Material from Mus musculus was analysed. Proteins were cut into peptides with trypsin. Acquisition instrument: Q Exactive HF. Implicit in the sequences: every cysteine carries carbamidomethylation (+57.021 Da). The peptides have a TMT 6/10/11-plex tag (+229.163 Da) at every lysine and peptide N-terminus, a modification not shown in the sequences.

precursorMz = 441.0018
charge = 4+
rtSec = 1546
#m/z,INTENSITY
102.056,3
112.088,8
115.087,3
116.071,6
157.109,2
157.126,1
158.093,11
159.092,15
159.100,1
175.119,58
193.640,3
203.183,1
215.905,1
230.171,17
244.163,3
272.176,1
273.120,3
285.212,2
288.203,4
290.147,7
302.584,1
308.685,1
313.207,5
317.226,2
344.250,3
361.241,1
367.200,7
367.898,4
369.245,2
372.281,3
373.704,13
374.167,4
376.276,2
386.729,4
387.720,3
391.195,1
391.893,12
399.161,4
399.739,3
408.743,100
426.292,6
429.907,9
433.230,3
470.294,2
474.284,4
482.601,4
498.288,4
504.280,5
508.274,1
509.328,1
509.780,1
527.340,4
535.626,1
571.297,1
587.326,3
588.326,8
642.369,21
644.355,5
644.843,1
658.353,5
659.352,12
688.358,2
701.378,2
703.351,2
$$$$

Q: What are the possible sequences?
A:
* REEGKDNWIR: 99%

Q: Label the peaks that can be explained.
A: 175.119: y1 | 288.203: y2 | 474.284: y3 | 588.326: y4 | 703.351: y5 | 688.358: y9++ | 193.640: b1++ | 644.355: b3 | 701.378: b4 | 391.893: b6+++ | 429.907: b7+++ | 157.109: y1-H2O | 158.093: y1-NH3 | 571.297: y4-NH3 | 498.288: b2-NH3 | 659.352: internal EGKD | 102.056: Imm-E | 112.088: Imm-R-NH3 | 159.092: Imm-W | 230.171: whole tag